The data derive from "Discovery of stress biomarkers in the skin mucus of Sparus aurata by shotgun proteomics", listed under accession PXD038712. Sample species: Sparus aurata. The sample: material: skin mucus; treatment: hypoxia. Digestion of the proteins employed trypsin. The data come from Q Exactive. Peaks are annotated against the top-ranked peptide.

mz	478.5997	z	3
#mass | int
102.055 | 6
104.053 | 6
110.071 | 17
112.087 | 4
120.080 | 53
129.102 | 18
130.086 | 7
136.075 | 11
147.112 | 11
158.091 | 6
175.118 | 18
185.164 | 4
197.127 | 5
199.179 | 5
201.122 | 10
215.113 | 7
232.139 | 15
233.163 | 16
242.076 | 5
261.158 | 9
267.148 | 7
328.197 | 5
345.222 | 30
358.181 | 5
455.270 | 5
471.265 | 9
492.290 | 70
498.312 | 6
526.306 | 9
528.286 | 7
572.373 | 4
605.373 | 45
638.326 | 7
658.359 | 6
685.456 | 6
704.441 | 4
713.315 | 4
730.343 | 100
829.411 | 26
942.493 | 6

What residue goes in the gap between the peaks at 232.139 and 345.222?
The residue matching the gap of 113.083 is leucine or isoleucine (L/I), residue mass 113.084.

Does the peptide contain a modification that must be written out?
None to report.

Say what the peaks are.
y1 +R: 175.118
y2 +G: 232.139
y3 +I: 345.222
y4 +F: 492.290
y5 +L: 605.373
y6 +V: 704.441
b3 +RNS: 358.181
b4 +L: 471.265
b5 +G: 528.286
b7 +SD: 730.343
b8 +V: 829.411
b9 +L: 942.493
y1-NH3: 158.091
y2-NH3: 215.113
y3-NH3: 328.197
b7-NH3: 713.315
internal SL: 201.122
internal LF-CO: 233.163
internal LF: 261.158
imm. R-NH3: 112.087
imm. F: 120.080

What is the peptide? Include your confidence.
RNSLGSDVLFIGR
Certainty: 0.99

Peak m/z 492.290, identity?
m/z 492.290 represents y4, namely the last 4 residues (FIGR), charge 1+.

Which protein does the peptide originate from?
5'-3' exoribonuclease (XRN2, A0A671WZZ8), residues 688 to 700.

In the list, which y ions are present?
y1, y2, y3, y4, y5 and y6.

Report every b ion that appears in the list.
b3, b4, b5, b7, b8 and b9.